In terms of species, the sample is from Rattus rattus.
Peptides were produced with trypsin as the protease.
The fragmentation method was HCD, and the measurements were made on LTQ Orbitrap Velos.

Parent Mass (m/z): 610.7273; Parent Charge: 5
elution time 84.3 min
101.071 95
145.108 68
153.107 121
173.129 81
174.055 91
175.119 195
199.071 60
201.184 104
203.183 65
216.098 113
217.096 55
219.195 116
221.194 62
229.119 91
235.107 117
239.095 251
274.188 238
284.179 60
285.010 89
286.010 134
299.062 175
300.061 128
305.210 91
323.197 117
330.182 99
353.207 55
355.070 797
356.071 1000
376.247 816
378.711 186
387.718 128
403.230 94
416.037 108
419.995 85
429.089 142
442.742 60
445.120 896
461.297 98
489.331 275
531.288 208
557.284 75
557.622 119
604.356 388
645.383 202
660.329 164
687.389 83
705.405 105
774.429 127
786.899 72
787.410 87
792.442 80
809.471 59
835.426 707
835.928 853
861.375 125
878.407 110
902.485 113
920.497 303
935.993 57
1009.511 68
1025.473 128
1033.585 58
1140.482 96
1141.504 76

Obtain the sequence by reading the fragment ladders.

A neutral mass of 3048.600 Da follows from the precursor at m/z 610.7273 with charge 5+.

y ions in order from the C-terminus, measured from water plus a proton (19.018):
y1 175.119: +156.101 = R
y2 274.188: +99.069 = V
y3 403.230: +129.042 = E
y4 531.288: +128.058 = Q
y5 660.329: +129.041 = E
y? 878.407: +218.078 = a gap that fits A + M(+15.99), or M + S (order open)
y? 1025.473: +147.066 = F
y? 1140.482: +115.009 = D
Last y -> MH+ (whole peptide): 1909.13 = a stretch of undetermined residues

Starting from a proton (1.007), the b series reads from the N-terminus:
b1 376.247: +375.240 = A with the terminal +304.21
b2 489.331: +113.084 = L/I
b3 604.356: +115.025 = D
b4 705.405: +101.049 = T
b5 792.442: +87.037 = S
b6 920.497: +128.055 = Q
b7 1033.585: +113.088 = L/I

Across the two ladders, b 1033.585 to the complement of y 1140.482: 876.55 = a stretch of undetermined residues

That gives [+304.2054]-ALDTSQL[876.55]DF[218.078]EQEVR; these steps do not settle the rest. Leu and Ile weigh the same, so both are written L.

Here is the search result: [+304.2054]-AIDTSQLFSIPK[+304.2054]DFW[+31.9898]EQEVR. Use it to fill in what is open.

Gap 876.55 -> FSIPK[+304.2054] (876.538)
Gap 218.078 -> W[+31.9898] (218.069)
Calculated mass 3048.602 Da; observed 3048.600 Da.

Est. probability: 0.90
What each peak is:
835.93: y10++ iso1
376.25: b1
835.43: y10++
604.36: b3
920.50: b6
489.33: b2
274.19: y2
531.29: y4
645.38: int. PK[+304.2054]D
175.12: y1
660.33: y5
1025.47: y7
774.43: b5-H2O
861.38: y6-NH3
557.62: y10+++ iso1
902.49: b6-H2O
878.41: y6
705.41: b4
1140.48: y8
101.07: immonium Q
403.23: y3
305.21: tag ion
787.41: y9++ iso1
687.39: b4-H2O
792.44: b5
1141.50: y8 iso1
557.28: y10+++
786.90: y9++
1033.59: b7